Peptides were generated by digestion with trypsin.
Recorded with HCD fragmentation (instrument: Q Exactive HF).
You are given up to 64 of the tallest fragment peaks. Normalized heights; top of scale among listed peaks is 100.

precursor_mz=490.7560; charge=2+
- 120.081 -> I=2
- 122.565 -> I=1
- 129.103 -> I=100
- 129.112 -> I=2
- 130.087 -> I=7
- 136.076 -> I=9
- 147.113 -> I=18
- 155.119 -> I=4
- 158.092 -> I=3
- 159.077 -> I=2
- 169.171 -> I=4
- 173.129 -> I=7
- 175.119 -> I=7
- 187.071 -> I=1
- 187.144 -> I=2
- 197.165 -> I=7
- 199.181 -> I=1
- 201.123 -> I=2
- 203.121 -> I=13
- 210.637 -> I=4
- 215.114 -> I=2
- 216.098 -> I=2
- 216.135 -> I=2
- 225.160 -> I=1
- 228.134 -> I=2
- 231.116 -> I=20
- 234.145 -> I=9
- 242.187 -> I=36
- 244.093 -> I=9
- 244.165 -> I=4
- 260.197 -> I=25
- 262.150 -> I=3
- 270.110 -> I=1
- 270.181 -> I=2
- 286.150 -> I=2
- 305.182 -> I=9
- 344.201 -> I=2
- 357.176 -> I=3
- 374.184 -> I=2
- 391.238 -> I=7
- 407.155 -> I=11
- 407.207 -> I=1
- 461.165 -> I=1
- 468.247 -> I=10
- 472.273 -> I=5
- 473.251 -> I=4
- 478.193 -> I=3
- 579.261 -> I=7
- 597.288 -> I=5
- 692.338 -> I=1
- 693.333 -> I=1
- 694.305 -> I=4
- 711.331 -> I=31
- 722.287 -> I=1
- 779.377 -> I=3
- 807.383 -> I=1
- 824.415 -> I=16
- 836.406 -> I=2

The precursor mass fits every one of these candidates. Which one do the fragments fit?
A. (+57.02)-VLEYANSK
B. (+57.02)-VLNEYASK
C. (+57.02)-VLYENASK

Answer: B

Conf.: 0.90
Peak annotations: 147.113 -> y1 | 234.145 -> y2 | 305.182 -> y3 | 468.247 -> y4 | 597.288 -> y5 | 711.331 -> y6 | 824.415 -> y7 | 270.181 -> b2 | 130.087 -> y1-NH3 | 216.135 -> y2-H2O | 694.305 -> y6-NH3 | 807.383 -> y7-NH3 | 129.103 -> a1 | 242.187 -> a2 | 159.077 -> int(AS) | 216.098 -> int(NE-CO) | 228.134 -> int(LN) | 244.093 -> int(NE) | 357.176 -> int(LNE) | 407.155 -> int(NEY) | 478.193 -> int(NEYA) | 136.076 -> imm. Y